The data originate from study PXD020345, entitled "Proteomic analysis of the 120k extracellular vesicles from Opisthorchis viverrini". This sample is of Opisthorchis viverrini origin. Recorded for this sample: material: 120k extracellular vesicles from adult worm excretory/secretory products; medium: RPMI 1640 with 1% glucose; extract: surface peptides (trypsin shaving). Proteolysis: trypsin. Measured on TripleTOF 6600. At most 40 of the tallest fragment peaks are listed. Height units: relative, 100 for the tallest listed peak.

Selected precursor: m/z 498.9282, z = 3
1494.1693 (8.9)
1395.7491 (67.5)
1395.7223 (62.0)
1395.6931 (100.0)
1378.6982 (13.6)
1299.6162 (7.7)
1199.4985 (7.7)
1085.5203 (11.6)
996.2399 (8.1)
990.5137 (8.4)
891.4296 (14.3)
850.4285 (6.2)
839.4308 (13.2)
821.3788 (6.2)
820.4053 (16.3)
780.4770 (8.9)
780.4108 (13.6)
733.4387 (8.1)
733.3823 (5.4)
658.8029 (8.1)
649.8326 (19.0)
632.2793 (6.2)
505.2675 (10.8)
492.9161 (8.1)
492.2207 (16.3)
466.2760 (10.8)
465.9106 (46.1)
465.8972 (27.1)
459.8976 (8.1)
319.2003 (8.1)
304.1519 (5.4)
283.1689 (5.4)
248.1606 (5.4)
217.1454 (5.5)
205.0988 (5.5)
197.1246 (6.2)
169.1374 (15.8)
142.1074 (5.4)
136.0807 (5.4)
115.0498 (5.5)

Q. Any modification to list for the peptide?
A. No reportable modification.

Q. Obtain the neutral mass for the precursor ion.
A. Taking the proton mass 1.00728 off the m/z and then multiplying by 3 gives 1493.763 Da.

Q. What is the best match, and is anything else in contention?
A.
1) VPNVHQSLDWATK: near certain, 99%

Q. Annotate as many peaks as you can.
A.
ion	m/z
b_2	197.1246
y_2	248.1606
a_3	283.1689
y_3	319.2003
prec-H2O^3	492.9161
y_4	505.2675
y_11^2	649.8326
y_6	733.3823
y_7	820.4053
b_9	990.5137
y_9	1085.5203
y_12-NH3	1378.6982
y_12	1395.6931

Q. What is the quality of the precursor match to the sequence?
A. Expected m/z 498.9282; deviation +0.1 ppm.